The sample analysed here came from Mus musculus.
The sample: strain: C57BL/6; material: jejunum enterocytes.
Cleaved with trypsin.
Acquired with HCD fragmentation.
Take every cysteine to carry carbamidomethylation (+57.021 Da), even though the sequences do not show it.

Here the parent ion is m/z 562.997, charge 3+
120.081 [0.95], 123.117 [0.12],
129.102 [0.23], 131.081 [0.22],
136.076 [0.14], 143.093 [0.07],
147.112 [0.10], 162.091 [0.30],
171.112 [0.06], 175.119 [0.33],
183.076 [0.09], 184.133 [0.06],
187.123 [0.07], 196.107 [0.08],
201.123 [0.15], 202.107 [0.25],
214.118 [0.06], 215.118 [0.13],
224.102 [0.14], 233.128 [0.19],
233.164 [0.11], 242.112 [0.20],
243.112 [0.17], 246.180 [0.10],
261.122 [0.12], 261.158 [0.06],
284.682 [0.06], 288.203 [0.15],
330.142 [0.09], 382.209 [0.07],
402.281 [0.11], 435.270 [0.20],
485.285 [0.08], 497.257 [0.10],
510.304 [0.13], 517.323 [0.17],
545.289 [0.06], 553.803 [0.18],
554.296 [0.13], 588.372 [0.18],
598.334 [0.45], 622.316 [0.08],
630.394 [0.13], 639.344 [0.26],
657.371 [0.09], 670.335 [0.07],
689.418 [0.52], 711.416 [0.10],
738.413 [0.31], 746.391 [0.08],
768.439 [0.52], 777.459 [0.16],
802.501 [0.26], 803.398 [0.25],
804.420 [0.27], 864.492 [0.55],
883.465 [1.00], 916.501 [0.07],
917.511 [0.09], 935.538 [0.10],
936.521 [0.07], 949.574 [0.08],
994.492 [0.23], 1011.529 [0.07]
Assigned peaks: 147.112 -> y1 +K | 246.180 -> y2 +V | 588.372 -> y6 | 689.418 -> y7 +T | 802.501 -> y8 +I | 949.574 -> y9 +F | 639.344 -> b6 | 738.413 -> b7 +V | 129.102 -> y1-H2O | 657.371 -> y13-NH3++ | 622.316 -> b6-NH3 | 201.123 -> a2 | 382.209 -> PANV internal | 120.081 -> F immonium
Proposed peptides:
1. DIKPANVFITATGIVK (0.90)
Calculated mass: 1685.9716 Da
Intensity explained: 28%
Backbone bonds with an ion: 7 of 15
Order not shown by the fragments: D1-N6, A11-I14